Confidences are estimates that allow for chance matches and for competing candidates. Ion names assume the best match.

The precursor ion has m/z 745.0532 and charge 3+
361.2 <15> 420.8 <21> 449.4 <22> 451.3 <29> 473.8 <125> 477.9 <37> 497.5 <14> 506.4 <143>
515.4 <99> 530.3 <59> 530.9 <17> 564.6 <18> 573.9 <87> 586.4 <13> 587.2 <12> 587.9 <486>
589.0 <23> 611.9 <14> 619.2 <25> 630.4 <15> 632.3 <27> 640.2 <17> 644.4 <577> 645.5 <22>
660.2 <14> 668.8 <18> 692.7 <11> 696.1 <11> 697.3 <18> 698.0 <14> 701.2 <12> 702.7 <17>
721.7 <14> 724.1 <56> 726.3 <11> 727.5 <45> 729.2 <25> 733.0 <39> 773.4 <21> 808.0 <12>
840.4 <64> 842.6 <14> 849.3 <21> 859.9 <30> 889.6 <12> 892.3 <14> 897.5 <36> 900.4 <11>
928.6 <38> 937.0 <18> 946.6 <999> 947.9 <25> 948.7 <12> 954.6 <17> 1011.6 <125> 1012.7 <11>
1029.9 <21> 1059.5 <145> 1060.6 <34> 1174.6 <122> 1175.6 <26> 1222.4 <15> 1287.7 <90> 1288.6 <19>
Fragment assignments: y4 at 619.2 | y6 +TE at 849.3 | y7 +P at 946.6 | y7++ at 473.8 | y8 +I at 1059.5 | y8++ at 530.3 | y15++ at 859.9 | b2 +[TMTpro]-PI at 515.4 | b4 +PD at 727.5 | b5 +I at 840.4 | b6 +G at 897.5 | b8 +GG at 1011.6 | b8++ at 506.4 | b9 +Y at 1174.6 | b9++ at 587.9 | b10 +I at 1287.7 | b10++ at 644.4 | b8 iso1 at 1012.7 | y8 iso1 at 1060.6 | b9 iso1 at 1175.6 | b10 iso1 at 1288.6
Proposed peptide: [TMTpro]-PIPDIGGGYIPTEEEWR - near certain, 99%
Modified residues: a TMTpro tag on the N-terminus | Calculated mass: 2232.1387 Da | Precursor mass error: -0.4 ppm | Protein match: OCIA domain-containing protein 1 (Ociad1, Q9CRD0) | Residues: 17-33 | Organism: Mus musculus | Neutral mass: 2232.138 Da | Order not shown by the fragments: P1-I2, P3-D4, T12-E13, E14-R17

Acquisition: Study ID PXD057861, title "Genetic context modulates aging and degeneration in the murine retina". Species of origin: Mus musculus. Proteolysis was carried out with trypsin. Precursors were fragmented using CID; instrument: Orbitrap Eclipse. The fragment scans are low resolution (about ±0.5 m/z).